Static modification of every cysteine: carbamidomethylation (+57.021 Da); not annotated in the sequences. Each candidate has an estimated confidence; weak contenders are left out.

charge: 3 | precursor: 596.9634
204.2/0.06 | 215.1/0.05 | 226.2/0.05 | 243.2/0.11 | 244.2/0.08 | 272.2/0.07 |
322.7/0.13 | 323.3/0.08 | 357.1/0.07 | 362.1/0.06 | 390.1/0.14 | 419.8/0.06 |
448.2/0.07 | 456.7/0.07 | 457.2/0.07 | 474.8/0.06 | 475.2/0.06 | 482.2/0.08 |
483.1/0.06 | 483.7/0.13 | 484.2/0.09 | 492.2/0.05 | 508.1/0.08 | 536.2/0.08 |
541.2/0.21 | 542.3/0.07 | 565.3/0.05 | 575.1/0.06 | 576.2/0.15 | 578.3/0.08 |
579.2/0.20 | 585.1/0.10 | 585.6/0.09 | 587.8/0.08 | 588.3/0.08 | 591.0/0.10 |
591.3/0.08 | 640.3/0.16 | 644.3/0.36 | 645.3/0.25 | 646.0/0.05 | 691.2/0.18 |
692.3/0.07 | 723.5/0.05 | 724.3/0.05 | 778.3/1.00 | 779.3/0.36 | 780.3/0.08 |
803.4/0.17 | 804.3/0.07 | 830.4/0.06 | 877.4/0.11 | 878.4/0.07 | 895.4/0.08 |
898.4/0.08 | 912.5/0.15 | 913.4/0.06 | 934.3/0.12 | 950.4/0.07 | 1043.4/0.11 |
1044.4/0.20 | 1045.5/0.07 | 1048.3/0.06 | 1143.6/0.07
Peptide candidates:
1. QKELLENGVSDGEWGK, confident
Monoisotopic mass: 1787.8690 Da; Error: -0.3 ppm; Cleavages seen: 8 of 15; Taxon: Mus musculus; Residues whose order the peaks leave open: Q1-E6, G12-E13, G15-K16
Assigned peaks:
- y2, 204.2
- y3, 390.1
- b8^2+, 456.7
- b4-NH3, 482.2
- b10-NH3^2+ or b10-H2O^2+, 541.2
- y5, 576.2
- prec-H2O^3+, 591.0
- y6, 691.2
- y6 isotope, 692.3
- b6-NH3, 724.3
- y7, 778.3
- y7 isotope, 779.3
- y8, 877.4
- y8 isotope, 878.4
- b8-NH3, 895.4
- b8, 912.5
- b8 isotope, 913.4
- y9, 934.3
- y10, 1048.3

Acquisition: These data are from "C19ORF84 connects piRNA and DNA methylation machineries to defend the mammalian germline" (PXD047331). Organism: Mus musculus. Protease for the digest: trypsin. The mass spectrometer used was Orbitrap Fusion Lumos, with HCD as the fragmentation method. MS2 resolution: low (0.5 m/z tolerance).